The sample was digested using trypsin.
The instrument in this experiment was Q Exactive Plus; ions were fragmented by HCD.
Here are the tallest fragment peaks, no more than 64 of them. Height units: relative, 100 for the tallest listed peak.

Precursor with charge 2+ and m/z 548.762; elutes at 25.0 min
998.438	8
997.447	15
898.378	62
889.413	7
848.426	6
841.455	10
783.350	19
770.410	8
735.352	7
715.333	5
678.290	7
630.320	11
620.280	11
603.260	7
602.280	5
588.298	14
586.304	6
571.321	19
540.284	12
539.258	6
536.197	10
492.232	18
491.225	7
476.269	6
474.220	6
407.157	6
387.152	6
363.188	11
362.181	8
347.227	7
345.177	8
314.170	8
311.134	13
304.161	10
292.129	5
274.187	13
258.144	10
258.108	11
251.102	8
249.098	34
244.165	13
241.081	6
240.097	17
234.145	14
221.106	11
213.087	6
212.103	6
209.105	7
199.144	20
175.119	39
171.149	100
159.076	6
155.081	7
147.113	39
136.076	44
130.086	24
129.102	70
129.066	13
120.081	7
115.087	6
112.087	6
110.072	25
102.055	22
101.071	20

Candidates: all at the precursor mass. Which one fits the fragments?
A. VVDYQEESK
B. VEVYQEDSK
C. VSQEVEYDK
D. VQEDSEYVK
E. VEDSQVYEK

Option A.

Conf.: 99%
Fragment matches:
a2	171.149
y1-H2O	129.102
y7	898.378
imm. Y	136.076
y1	147.113
y1-NH3	130.086
imm. E	102.055
b2	199.144
imm. Q	101.071
y6	783.350
y4	492.232
int QE-H2O	240.097
y8	997.447
y2	234.145
y3	363.188
int QE	258.108
int DYQE	536.197
b3	314.170
y3-H2O	345.177
y5-NH3	603.260
int QEE	387.152
y4-H2O	474.220
int DYQ	407.157
int YQ	292.129
y5-H2O	602.280